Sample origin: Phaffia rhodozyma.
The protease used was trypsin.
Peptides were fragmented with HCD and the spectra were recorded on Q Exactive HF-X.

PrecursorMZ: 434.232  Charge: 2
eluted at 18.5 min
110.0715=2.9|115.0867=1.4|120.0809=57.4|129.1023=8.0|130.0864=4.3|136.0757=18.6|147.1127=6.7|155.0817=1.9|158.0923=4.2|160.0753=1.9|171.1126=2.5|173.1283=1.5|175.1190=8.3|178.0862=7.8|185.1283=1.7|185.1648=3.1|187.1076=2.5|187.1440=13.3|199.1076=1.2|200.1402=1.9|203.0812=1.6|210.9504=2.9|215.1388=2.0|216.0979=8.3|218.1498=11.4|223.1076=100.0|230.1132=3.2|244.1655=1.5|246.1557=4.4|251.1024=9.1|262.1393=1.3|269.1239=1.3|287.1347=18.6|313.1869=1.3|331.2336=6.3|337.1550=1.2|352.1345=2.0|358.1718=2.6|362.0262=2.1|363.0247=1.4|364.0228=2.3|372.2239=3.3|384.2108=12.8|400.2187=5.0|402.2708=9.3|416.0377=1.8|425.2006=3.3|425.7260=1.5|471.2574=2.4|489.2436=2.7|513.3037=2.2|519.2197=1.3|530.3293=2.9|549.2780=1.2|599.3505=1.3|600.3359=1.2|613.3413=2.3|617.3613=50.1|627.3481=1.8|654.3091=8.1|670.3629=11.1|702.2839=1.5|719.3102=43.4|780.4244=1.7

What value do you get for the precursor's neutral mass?
With 1.00728 as the proton mass, (m/z − 1.00728) × 2 = 866.449 Da.

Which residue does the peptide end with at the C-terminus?
Lysine (K).

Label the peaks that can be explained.
147.1127 (y1); 218.1498 (y2); 331.2336 (y3); 402.2708 (y4); 530.3293 (y5); 617.3613 (y6); 780.4244 (y7); 251.1024 (b2); 129.1023 (y1-H2O); 130.0864 (y1-NH3); 200.1402 (y2-H2O); 513.3037 (y5-NH3); 599.3505 (y6-H2O); 600.3359 (y6-NH3); 519.2197 (b5-H2O); 223.1076 (a2); 185.1283 (int(AI)); 216.0979 (int(SQ)); 269.1239 (int(SQA-H2O)); 287.1347 (int(SQA)); 313.1869 (int(QAI)); 400.2187 (int(SQAI)); 136.0757 (imm(Y))

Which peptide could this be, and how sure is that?
SYSQAIAK [0.99]

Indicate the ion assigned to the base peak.
m/z 223.1076 = a2; the first 2 residues (SY), charge 1+, minus CO.

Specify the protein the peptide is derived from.
TPR repeat-containing protein (A0A0F7SEX5), residues 124 to 131.

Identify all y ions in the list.
y1, y2, y3, y4, y5, y6 and y7.

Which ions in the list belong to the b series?
b2.